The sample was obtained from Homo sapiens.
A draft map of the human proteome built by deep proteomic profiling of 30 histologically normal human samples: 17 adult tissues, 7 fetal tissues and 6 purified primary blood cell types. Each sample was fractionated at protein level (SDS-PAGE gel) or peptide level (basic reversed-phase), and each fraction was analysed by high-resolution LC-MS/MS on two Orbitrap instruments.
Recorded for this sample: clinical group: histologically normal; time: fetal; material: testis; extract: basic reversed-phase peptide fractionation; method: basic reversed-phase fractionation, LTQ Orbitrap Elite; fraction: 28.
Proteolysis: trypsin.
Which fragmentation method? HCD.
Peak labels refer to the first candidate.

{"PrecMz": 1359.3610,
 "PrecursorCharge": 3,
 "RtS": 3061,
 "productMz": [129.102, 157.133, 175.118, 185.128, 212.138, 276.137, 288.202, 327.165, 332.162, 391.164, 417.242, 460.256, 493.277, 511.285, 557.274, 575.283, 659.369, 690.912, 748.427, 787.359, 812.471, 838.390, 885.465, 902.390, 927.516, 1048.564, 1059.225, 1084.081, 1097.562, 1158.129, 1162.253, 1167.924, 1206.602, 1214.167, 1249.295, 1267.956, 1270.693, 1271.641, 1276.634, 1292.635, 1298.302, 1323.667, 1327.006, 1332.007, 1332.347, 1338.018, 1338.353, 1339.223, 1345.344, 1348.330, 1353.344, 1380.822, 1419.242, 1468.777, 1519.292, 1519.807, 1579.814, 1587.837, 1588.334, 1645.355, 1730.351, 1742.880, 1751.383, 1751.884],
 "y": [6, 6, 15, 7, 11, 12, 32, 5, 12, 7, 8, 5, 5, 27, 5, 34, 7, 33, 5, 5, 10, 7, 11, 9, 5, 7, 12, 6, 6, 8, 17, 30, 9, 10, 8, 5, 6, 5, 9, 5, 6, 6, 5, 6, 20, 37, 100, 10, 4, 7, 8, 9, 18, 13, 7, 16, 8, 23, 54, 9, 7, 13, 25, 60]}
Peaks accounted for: 175.12 = y1+; 288.20 = y2+; 417.24 = y3+; 659.37 = y5+; 885.47 = y7+; 1380.82 = y11+; 690.91 = y11++; 748.43 = y12++; 812.47 = y13++; 927.52 = y15++; 1048.56 = y17++; 1084.08 = y18++; 1214.17 = y20++; 1270.69 = y21++; 1339.22 = y22++; 1419.24 = y23++; 1468.78 = y24++; 1519.29 = y25++; 1587.84 = y26++; 1645.36 = y27++; 1751.38 = y29++; 185.13 = b2+; 332.16 = b3+; 460.26 = b4+; 575.28 = b5+; 787.36 = b7+; 902.39 = b8+; 1742.88 = y29-NH3++; 511.29 = b5-CH4SO+; 557.27 = b5-H2O+; 838.39 = b8-CH4SO+; 157.13 = a2+; 1338.02 = parent-CH4SO+++; 1353.34 = parent-H2O+++; 276.14 = internal M[Oxidation]K; 391.16 = internal M[Oxidation]KD; 1338.35 = parent-CH4SO+++ isotope; 1588.33 = y26++ isotope; 1751.88 = y29++ isotope
Match: AIM[Oxidation]KDPDDHTVC[Carbamidomethyl]HLLFANQTEKDILLRPELEELR (confidence 99%)
Mods: oxidation on M3 and carbamidomethylation on C12
Formula: C177H287N49O57S2
Error: +2.6 ppm
Explained intensity: 75%
Bonds covered: 23 of 33
Species: Homo sapiens
Order not fixed by the main ion series: A1-I2, P6-D7, L15-F16, N18-Q19, T20-E21, I24-R27, P28-E29, L30-E31